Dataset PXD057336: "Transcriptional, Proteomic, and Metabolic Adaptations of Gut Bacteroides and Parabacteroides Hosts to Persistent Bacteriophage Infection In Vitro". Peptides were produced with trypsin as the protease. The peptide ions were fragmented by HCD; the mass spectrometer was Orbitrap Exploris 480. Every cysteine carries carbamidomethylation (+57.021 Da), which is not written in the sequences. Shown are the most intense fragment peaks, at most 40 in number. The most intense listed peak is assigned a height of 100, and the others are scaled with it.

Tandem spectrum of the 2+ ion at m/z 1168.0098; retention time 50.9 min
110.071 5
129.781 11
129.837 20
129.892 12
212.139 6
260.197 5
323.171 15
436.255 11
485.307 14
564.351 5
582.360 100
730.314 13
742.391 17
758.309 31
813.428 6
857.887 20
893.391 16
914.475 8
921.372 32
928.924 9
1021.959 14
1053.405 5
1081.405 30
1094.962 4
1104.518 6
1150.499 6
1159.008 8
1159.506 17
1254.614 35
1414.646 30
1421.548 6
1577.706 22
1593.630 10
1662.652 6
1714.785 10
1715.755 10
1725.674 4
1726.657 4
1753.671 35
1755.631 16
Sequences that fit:
1) YEGEAAHYCPNETACPPQIK	99%
Formula: C100H147N27O34S2
Theoretical neutral mass: 2334.0045 Da
Mass error: +0.2 ppm
Explained intensity: 79%
Bonds covered: 13 of 19
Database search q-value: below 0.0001
Observed mass: 2334.005 Da
Order taken from the database: Y1-E2, G3-E4, P10-E12, P17-Q18
Annotation: 582.360: y5+, 1254.614: y11+, 1753.671: b15+, 921.372: b8+, 758.309: b7+, 1414.646: y12+, 1081.405: b9+, 1577.706: y13+, 857.887: y14++, 1159.506: precursor-NH3++, 742.391: y6+, 323.171: int(PPQ), 1021.959: y18++, 485.307: y4+, 730.314: a7+, 436.255: int(PPQI), 1593.630: b14+, 928.924: y16++, 914.475: y8+, 1159.008: precursor-H2O++, 813.428: y7+, 1421.548: b12+, 1053.405: a9+, 260.197: y2+, 110.071: immonium H, 1094.962: b19++